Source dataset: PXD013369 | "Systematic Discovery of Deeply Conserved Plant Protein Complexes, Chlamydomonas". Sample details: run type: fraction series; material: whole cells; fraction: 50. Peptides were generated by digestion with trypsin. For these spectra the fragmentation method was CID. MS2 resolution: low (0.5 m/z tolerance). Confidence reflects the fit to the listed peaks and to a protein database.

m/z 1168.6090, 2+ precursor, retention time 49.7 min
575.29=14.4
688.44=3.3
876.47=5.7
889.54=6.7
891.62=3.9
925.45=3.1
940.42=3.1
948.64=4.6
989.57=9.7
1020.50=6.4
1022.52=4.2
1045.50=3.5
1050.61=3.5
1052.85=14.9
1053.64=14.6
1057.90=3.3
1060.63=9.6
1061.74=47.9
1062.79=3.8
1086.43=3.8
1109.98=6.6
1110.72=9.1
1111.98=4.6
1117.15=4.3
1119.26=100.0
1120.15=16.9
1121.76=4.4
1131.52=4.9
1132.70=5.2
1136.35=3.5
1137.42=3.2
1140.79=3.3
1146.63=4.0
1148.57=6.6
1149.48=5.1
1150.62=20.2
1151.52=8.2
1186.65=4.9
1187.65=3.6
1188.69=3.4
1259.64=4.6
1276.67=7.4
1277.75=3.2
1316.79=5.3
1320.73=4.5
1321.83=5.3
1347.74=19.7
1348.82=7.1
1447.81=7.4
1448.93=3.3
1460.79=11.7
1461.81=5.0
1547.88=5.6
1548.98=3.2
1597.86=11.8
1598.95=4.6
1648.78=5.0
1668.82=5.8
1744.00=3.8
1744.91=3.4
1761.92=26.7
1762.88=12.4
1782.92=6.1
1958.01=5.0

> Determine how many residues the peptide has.
A total of 21 residues.

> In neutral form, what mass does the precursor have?
In daltons, 2335.203, from (m/z − 1.00728) × 2.

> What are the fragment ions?
y5 (575.29), y6 (688.44), y8 (889.54), y9 (1020.50), y10 (1148.57), y11 (1276.67), y12 (1347.74), y13 (1460.79), y14 (1597.86), y15 (1668.82), y16 (1782.92), y17 2+ (948.64), y19 2+ (1061.74), b8 (876.47), b9 (989.57), b10 (1060.63), b11 (1188.69), b12 (1316.79), b13 (1447.81), b15 (1648.78), b16 (1761.92), b18 (1958.01), y10-NH3 (1131.52), y11-NH3 (1259.64), y19-H2O 2+ (1052.85), b16-H2O (1744.00), y10 isotope (1149.48), y11 isotope (1277.75), y12 isotope (1348.82), b13 isotope (1448.93), y13 isotope (1461.81), y14 isotope (1598.95), b16 isotope (1762.88)

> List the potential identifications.
ITPEINAHLAQQMSNLPVMTK (prob. 0.99)

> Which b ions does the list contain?
b8, b9, b10, b11, b12, b13, b15, b16 and b18.

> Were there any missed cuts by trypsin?
Missed cleavages: none.